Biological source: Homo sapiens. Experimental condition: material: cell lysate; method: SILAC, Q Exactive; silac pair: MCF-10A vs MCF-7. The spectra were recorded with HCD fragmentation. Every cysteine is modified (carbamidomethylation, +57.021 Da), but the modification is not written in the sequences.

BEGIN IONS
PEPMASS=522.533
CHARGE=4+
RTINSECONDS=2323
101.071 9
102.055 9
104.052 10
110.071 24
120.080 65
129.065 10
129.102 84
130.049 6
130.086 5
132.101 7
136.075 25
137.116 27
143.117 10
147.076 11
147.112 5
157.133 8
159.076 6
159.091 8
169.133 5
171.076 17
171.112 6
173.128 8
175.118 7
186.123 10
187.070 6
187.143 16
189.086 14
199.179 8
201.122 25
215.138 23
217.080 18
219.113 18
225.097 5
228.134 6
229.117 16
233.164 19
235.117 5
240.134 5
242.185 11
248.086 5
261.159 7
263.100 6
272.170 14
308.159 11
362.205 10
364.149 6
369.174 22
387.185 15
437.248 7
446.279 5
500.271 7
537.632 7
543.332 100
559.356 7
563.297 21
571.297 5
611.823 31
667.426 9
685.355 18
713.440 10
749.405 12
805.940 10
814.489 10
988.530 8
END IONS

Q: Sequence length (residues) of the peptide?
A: 17 residues long.

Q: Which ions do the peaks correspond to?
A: 175.12: y1 +R; 437.25: y3 +YV; 988.53: y8; 563.30: y9^2+ +H; 611.82: y10^2+ +P; 685.36: y11^2+ +F; 749.41: y12^2+ +K; 805.94: y13^2+ +L; 537.63: y13^3+; 217.08: b2 +TD; 364.15: b3 +F; 189.09: a2; 101.07: Q immonium; 110.07: H immonium; 120.08: F immonium; 136.08: Y immonium

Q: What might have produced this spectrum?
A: TDFILKFPHSAHQKYVR, 0.99

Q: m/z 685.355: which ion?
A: m/z 685.355 is labelled y11^2+, which refers to the last 11 residues (FPHSAHQKYVR), charge 2+.